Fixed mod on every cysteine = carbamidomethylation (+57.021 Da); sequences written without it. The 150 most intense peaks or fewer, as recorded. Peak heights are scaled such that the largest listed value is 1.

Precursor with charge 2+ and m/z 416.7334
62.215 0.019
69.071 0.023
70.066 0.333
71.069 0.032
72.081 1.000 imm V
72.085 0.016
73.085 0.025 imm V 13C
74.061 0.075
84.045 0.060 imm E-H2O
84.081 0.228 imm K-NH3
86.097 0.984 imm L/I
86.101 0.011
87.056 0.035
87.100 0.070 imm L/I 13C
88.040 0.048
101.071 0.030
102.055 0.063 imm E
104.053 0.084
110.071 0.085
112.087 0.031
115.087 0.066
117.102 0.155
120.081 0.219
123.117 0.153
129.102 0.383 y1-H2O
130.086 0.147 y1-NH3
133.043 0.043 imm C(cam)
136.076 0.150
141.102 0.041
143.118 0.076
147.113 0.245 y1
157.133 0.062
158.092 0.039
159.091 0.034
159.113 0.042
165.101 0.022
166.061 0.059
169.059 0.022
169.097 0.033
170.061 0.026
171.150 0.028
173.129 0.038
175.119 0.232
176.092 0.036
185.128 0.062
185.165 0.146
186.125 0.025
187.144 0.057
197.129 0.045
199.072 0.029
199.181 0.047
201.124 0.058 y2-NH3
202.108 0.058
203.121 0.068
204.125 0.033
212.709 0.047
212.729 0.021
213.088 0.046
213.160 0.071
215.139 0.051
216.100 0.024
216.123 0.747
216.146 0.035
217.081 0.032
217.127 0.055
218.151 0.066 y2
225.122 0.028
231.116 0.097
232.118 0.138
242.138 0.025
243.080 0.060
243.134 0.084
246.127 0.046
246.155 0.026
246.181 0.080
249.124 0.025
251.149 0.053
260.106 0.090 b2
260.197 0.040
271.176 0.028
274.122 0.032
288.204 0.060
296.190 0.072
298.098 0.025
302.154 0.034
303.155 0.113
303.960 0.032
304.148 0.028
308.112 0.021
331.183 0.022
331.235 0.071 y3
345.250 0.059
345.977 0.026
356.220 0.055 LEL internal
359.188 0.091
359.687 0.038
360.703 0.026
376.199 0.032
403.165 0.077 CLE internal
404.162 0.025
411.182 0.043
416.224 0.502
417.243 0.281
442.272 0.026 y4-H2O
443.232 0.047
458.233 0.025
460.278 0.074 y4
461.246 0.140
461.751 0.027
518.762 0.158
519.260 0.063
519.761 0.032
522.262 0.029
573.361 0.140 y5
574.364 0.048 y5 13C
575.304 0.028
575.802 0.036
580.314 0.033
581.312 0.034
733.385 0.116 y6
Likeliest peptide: VCLELAK (0.99)
Mods: only the fixed ones | Precursor error: -0.2 ppm | Explained intensity: 37% | Backbone bonds with an ion: 6 of 6 | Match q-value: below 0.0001 | Neutral mass: 831.452 Da | Order taken from the database: none

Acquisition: The sample was obtained from Mus musculus. Digestion was done with trypsin. Precursors were fragmented using HCD; instrument: Q Exactive HF.